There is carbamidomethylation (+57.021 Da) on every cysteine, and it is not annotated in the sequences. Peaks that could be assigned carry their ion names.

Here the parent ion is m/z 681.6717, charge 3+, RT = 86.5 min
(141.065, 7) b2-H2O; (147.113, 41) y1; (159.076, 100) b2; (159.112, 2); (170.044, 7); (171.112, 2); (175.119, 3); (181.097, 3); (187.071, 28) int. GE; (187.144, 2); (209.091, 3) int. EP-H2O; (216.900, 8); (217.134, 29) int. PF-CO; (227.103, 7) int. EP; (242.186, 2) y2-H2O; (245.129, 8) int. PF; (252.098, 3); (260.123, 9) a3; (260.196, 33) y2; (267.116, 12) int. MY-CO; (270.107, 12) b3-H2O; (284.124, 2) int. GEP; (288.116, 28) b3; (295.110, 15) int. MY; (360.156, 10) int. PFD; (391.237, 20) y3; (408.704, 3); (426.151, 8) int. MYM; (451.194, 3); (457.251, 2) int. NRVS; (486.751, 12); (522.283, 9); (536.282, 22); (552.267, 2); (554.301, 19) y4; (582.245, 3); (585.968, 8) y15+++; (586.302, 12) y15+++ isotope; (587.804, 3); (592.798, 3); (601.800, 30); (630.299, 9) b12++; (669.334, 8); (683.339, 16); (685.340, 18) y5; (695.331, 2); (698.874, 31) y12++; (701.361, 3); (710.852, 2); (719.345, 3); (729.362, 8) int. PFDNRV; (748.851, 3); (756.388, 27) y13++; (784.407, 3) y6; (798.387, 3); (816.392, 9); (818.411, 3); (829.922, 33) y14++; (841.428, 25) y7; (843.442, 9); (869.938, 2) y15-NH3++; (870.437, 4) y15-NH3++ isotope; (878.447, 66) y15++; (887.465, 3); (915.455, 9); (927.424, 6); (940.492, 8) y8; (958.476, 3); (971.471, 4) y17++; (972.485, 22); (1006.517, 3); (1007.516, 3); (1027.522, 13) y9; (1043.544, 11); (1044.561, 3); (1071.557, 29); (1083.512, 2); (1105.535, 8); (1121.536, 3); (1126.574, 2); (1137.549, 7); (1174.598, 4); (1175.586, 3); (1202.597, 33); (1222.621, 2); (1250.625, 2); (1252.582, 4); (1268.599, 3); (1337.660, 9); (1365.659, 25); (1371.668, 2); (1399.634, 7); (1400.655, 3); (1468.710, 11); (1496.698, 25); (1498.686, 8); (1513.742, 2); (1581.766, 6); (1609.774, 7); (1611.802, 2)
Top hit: TGEPFDNRVSVGVMYMIK
Certainty: 0.99
Modified residues: none; Error: -1.6 ppm; Matched intensity: 59%; Cleavages seen: 15 of 17; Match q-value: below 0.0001; Source protein: DNA-directed RNA polymerase subunit beta (rpoB, Q8DS46); Position in protein: 1018-1035; Protein's organism: Streptococcus mutans; Order not shown by the fragments: N7-V9

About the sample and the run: Source organism: Streptococcus mutans serotype C. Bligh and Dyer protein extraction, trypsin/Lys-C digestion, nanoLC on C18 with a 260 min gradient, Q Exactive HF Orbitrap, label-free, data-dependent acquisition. Experimental condition: material: cytoplasmic membrane; medium: Terleckyj defined medium; genotype: srtA deletion. The protein sample was treated with trypsin for digestion. Instrument of acquisition: Q Exactive HF.